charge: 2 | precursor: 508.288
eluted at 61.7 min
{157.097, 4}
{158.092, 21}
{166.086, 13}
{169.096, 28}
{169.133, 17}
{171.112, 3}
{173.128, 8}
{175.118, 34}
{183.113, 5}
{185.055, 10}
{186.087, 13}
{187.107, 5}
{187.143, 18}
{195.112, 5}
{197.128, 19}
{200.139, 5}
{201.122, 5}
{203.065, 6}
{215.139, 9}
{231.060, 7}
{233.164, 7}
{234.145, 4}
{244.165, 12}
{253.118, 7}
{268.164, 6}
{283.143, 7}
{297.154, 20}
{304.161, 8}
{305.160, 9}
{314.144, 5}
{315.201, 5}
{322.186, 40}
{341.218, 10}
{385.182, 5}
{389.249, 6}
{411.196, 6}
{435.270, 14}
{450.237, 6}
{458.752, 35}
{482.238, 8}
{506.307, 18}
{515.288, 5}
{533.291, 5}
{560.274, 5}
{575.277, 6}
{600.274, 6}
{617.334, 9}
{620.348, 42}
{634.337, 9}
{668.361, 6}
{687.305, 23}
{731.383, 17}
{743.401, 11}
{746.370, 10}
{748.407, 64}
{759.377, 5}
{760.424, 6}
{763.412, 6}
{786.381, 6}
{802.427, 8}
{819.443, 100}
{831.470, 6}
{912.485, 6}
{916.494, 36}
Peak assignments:
819.443 → y_7
748.407 → y_6
620.348 → y_5
322.186 → y_2
916.494 → y_8
458.752 → y_8(2+)
175.118 → y_1
169.096 → internal-PA
158.092 → y_1-NH3
297.154 → internal-PAQ
197.128 → b_2
506.307 → y_4
169.133 → a_2
731.383 → y_6-NH3
435.270 → y_3
186.087 → internal-NA
305.160 → y_2-NH3
450.237 → y_8-NH3(2+)
411.196 → internal-PAQN
268.164 → b_3
314.144 → internal-AQN
385.182 → internal-AQNA
Matches:
#1 VPAQNAIFR: 99%
Modifications: none
Calculated mass: 1014.5611 Da
Explained intensity: 64%
Precursor neutral mass: 1014.561 Da

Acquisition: Digestion: trypsin. MS used: Q Exactive.